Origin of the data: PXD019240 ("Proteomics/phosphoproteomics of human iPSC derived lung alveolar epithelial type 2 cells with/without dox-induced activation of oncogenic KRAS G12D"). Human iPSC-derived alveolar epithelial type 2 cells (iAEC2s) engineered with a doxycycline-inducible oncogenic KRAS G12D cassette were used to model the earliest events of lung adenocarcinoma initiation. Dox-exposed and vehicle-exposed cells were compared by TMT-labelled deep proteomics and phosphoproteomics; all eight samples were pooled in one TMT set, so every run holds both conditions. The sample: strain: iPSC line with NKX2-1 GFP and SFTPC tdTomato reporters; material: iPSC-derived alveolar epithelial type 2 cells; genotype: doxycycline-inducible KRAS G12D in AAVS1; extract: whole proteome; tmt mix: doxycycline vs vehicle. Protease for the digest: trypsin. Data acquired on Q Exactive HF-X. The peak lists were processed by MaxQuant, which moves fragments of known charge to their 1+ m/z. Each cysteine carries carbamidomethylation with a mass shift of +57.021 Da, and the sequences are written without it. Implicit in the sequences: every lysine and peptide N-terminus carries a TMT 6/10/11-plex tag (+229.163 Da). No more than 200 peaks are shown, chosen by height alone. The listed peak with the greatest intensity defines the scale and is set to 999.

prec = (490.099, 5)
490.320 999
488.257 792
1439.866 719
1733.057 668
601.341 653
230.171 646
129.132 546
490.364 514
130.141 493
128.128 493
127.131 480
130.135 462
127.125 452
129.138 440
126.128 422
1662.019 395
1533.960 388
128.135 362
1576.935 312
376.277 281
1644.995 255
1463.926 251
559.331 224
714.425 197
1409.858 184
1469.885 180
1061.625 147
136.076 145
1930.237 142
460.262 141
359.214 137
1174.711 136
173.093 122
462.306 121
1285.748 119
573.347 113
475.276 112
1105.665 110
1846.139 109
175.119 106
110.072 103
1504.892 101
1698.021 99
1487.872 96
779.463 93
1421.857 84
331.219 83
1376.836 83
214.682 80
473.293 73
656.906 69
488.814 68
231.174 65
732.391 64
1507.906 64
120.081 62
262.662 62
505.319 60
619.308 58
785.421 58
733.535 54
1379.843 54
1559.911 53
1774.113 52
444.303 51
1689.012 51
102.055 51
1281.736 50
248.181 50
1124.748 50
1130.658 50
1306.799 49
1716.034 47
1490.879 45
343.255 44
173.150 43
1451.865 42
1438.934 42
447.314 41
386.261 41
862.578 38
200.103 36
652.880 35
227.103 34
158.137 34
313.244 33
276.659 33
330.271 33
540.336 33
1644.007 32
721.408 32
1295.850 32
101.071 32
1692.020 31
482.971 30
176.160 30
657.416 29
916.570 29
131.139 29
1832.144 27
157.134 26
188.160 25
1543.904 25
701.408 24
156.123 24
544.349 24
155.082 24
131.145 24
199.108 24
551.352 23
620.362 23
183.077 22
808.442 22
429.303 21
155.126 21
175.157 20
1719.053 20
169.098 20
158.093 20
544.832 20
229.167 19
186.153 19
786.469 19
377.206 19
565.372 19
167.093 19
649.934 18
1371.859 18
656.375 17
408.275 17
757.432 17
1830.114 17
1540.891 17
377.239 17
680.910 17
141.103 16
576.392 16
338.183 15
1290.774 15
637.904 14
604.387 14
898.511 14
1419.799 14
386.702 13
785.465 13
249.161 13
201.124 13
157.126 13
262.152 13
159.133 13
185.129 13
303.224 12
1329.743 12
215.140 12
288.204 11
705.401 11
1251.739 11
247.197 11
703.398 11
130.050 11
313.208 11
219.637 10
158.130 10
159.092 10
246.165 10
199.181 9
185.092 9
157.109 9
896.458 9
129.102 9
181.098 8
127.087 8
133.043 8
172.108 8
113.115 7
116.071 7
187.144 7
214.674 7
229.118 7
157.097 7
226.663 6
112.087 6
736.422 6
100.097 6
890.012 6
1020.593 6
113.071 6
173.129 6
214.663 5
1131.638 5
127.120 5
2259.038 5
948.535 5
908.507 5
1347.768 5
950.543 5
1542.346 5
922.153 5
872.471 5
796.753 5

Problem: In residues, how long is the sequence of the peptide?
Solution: The peptide is 13 residues long.

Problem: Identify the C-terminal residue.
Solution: K (lysine).

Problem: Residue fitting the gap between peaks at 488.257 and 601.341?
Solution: Gap 113.084: leucine or isoleucine (L/I), residue mass 113.084.

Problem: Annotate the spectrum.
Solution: y1+ at 376.28, y2+ at 733.54, y3+ at 862.58, y5+ at 1105.67, y7+ at 1533.96, y8+ at 1662.02, y9+ at 1733.06, y10+ at 1846.14, b1+ at 359.21, b2+ at 488.26, b3+ at 601.34, b4+ at 714.43, b5+ at 785.47, y8-H2O+ at 1644.01, y8-NH3+ at 1645.00, y9-NH3+ at 1716.03, a1+ at 331.22, a2+ at 460.26, a3+ at 573.35, LA-CO internal at 157.13, AQ-CO internal at 172.11, LA internal at 185.13, AQ internal at 200.10, AK internal at 429.30, imm Q at 101.07, imm E at 102.06, whole tag at 230.17, reporter at 126.13, reporter at 127.12, reporter at 127.13, reporter at 127.13, reporter at 128.13, reporter at 128.14, reporter at 129.13, reporter at 129.14, reporter at 130.14, reporter at 130.14, reporter at 131.14, reporter at 131.15, whole tag isotope at 231.17

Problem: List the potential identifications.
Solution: EEILAQAKENEKK
Est. probability: 0.99
Lower-ranked matches: none in contention

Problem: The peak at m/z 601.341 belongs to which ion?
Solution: What appears at m/z 601.341 is b3+, namely the first 3 residues (EEI), charge 1+.

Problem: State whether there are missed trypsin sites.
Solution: Number missed: 2, directly after K8 and K12.

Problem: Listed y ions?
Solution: y1, y2, y3, y5, y7, y8, y9 and y10.

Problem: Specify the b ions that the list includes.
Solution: b1, b2, b3, b4 and b5.